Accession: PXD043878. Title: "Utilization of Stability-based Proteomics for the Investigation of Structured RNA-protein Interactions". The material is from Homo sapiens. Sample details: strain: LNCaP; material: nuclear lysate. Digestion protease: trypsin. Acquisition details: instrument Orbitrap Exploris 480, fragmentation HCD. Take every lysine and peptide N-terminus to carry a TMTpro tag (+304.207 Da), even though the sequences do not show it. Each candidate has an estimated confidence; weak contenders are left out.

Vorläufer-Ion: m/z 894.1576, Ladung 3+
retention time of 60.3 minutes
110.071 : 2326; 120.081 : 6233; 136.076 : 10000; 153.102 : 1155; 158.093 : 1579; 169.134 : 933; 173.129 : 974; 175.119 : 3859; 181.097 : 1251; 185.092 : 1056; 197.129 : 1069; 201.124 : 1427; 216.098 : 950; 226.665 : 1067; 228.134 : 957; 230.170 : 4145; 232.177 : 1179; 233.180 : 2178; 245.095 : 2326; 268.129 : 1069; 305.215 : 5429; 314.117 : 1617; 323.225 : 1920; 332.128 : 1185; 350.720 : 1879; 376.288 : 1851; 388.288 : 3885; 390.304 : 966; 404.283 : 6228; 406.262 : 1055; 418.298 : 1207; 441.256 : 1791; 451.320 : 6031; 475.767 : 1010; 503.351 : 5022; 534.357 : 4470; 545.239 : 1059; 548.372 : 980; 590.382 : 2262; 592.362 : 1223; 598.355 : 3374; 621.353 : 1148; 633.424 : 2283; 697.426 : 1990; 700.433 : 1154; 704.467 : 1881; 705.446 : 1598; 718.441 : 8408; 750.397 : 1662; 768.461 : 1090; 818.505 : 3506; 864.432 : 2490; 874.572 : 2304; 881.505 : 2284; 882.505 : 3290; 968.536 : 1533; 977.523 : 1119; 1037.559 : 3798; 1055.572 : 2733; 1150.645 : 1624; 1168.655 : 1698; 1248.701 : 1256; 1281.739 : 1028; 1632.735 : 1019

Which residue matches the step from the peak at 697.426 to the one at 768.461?
The observed gap, 71.035, agrees with the residue mass of alanine (A), 71.037.

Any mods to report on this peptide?
Reportable modification: yes; oxidation on M12 and oxidation on M18.

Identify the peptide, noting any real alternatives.
- VVSQYSSLLSPM(ox)SVNAVM(ox)K | confident, 99%

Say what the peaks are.
y1 +K = 451.320 | y2 +M(ox) = 598.355 | y3 +V = 697.426 | y4 +A = 768.461 | y5 +N = 882.505 | b1 +V = 404.283 | b2 +V = 503.351 | b3 +S = 590.382 | b4 +Q = 718.441 | b5 +Y = 881.505 | b6 +S = 968.536 | b7 +S = 1055.572 | b8 +L = 1168.655 | b9 +L = 1281.739 | y2-CH4SO = 534.357 | y3-CH4SO = 633.424 | y4-CH4SO = 704.467 | y5-CH4SO = 818.505 | y9-CH4SO = 1248.701 | b4-H2O = 700.433 | b7-H2O = 1037.559 | b8-H2O = 1150.645 | a1 = 376.288 | int SL-CO = 173.129 | int SP = 185.092 | int SL = 201.124 | int SQ = 216.098 | int PM(ox) = 245.095 | int SPM(ox)-H2O = 314.117 | int SPM(ox) = 332.128 | int PM(ox)SVN = 545.239 | Y immonium = 136.076 | tag ion = 305.215

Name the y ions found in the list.
y1, y2, y3, y4 and y5.